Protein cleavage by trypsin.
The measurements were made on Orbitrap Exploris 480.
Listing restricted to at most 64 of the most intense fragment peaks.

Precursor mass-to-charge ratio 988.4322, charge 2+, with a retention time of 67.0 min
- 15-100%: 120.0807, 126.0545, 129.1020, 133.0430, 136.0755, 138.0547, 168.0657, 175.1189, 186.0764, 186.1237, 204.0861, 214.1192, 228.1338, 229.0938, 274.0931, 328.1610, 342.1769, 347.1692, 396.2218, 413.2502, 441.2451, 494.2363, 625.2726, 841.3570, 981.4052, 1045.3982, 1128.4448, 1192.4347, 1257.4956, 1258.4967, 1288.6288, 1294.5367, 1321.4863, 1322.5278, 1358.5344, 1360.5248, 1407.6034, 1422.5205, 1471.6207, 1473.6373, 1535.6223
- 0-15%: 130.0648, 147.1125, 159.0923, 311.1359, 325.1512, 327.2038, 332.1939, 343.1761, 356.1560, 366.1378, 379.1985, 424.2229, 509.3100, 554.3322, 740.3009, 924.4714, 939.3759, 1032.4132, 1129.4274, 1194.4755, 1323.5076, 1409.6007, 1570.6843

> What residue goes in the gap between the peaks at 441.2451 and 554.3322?
Here the gap is 113.0871, a match for leucine or isoleucine (L/I) with its residue mass of 113.0841.

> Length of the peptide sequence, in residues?
It has 17 residues.

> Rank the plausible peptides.
  LNNVLTEM[+15.9949]GM[+15.9949]TDMFGDR (secure, 99%)

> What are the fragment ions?
- b3, 342.1769
- b2, 228.1338
- y12-CH4SO, 1358.5344
- y13-CH4SO, 1471.6207
- b4, 441.2451
- y12, 1422.5205
- y1, 175.1189
- y13, 1535.6223
- y5, 625.2726
- a4, 413.2502
- y10-CH4SO, 1128.4448
- y9, 1045.3982
- y3, 347.1692
- y9-CH4SO, 981.4052
- y11, 1321.4863
- y10, 1192.4347
- int(NNV), 328.1610
- y7, 841.3570
- y4, 494.2363
- Imm-F, 120.0807
- y6, 740.3009
- b5, 554.3322
- b3-NH3, 325.1512
- y14-CH4SO, 1570.6843
- b4-NH3, 424.2229
- b9-CH4SO, 924.4714
- int(NVL), 327.2038

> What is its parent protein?
Thyroxine-binding globulin (LOC127375470, A0A8P4KNY5), residues 319 to 335.

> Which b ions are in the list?
b2, b3, b4 and b5.

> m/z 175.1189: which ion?
You are looking at y1 at m/z 175.1189, which corresponds to the last residue (R), charge 1+.